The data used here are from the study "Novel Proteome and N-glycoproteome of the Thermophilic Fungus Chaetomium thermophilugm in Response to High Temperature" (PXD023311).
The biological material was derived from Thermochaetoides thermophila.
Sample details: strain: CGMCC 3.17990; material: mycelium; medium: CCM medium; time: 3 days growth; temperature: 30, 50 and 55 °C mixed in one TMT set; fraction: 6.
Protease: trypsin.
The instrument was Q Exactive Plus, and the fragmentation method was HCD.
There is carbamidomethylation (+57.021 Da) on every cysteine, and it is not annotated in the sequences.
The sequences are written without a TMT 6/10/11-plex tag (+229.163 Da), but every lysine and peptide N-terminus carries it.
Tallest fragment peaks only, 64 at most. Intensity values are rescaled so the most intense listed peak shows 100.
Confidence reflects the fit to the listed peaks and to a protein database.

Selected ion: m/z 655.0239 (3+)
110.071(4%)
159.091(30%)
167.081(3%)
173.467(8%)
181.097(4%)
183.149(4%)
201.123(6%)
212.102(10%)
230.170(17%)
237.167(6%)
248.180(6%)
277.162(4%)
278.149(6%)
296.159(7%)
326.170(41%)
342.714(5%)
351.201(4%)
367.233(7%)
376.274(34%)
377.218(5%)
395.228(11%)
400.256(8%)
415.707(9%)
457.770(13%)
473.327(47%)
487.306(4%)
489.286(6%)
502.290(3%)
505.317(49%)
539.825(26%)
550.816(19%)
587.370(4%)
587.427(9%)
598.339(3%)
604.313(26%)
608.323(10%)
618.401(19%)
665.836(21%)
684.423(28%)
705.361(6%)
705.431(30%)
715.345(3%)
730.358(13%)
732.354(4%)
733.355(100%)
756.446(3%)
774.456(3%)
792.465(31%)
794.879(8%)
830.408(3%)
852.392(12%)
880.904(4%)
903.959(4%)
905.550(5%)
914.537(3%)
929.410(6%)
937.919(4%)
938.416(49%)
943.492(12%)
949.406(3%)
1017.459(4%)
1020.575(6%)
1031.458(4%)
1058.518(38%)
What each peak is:
| m/z | ion |
|---|---|
| 376.274 | y1 |
| 505.317 | y2 |
| 618.401 | y3 |
| 705.431 | y4 |
| 792.465 | y5 |
| 905.550 | y6 |
| 1020.575 | y7 |
| 489.286 | b3 |
| 604.313 | b4 |
| 733.355 | b5 |
| 830.408 | b6 |
| 943.492 | b7 |
| 1058.518 | b8 |
| 487.306 | y2-H2O |
| 774.456 | y5-H2O |
| 715.345 | b5-H2O |
| 705.361 | a5 |
| 201.123 | internal LS |
| 326.170 | internal PLD |
| 230.170 | tag ion |
Rank 1: STADEPLDLSSLEK [near certain]
PTMs: only the fixed ones
Molecular formula: C79[13C]8H145N17[15N]2O31
Share of listed intensity explained: 50%
Taxon: Chaetomium thermophilum
Neutral mass: 1962.050 Da